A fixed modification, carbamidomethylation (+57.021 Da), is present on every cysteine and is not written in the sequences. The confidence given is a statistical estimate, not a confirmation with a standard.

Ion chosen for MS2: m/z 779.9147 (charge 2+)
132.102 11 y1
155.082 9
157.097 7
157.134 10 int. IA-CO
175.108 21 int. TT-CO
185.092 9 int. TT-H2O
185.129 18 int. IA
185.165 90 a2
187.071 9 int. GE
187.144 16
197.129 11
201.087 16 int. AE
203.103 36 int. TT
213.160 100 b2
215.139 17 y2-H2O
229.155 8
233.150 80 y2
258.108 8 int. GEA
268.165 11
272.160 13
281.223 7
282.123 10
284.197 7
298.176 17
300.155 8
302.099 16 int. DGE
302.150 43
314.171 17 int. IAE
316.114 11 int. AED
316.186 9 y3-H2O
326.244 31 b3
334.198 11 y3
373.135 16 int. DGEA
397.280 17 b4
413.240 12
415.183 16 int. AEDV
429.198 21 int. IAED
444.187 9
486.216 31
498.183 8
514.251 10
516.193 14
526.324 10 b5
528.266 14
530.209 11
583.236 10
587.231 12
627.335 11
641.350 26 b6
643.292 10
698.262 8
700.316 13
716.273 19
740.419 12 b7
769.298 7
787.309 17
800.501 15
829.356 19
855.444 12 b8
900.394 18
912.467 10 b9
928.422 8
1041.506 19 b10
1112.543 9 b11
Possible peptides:
* VIIAEDVDGEALTTL - near certain
Molecular formula: C68H115N15O26
Precursor error: +0.7 ppm
Matched intensity: 61%
Bond coverage: 13 of 14
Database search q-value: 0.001

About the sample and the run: The material is from Caenorhabditis elegans. Digestion was done with chymotrypsin.